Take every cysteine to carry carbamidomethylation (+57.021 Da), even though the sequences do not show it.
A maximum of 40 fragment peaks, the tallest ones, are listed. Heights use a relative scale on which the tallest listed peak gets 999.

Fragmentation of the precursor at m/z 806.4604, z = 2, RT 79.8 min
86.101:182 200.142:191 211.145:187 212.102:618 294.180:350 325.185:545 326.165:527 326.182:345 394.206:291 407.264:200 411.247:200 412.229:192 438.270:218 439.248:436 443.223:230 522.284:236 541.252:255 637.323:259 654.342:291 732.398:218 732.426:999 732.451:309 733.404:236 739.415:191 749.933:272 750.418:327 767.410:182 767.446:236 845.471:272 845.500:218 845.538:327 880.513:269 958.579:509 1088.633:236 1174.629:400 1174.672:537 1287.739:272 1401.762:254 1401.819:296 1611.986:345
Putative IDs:
1) IPNLSEILPLDIFK (0.99)
Formula: C77H126N16O21
Calculated monoisotopic mass: 1610.9283 Da
Share of listed intensity explained: 52%
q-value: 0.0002
Source protein: Phenylalanine--tRNA ligase beta subunit (pheT, P56145)
Annotated peaks:
86.101 182 unknown
200.142 191 unknown
211.145 187 b2
212.102 618 int PN
294.180 350 y2
325.185 545 b3
326.165 527 unknown
326.182 345 unknown
394.206 291 unknown
407.264 200 y3
411.247 200 unknown
412.229 192 unknown
438.270 218 b4
439.248 436 unknown
443.223 230 unknown
522.284 236 y4
541.252 255 unknown
637.323 259 b6-NH3
654.342 291 b6
732.398 218 unknown
732.426 999 y6
732.451 309 unknown
733.404 236 unknown
739.415 191 unknown
749.933 272 y13++
750.418 327 b7-NH3
767.410 182 unknown
767.446 236 unknown
845.471 272 unknown
845.500 218 y7
845.538 327 unknown
880.513 269 b8
958.579 509 y8
1088.633 236 unknown
1174.629 400 unknown
1174.672 537 y10
1287.739 272 y11
1401.762 254 unknown
1401.819 296 y12
1611.986 345 unknown

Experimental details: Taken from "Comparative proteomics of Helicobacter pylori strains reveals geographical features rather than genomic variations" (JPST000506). Recorded for this sample: organism: Helicobacter pylori. Cleavage enzyme: trypsin.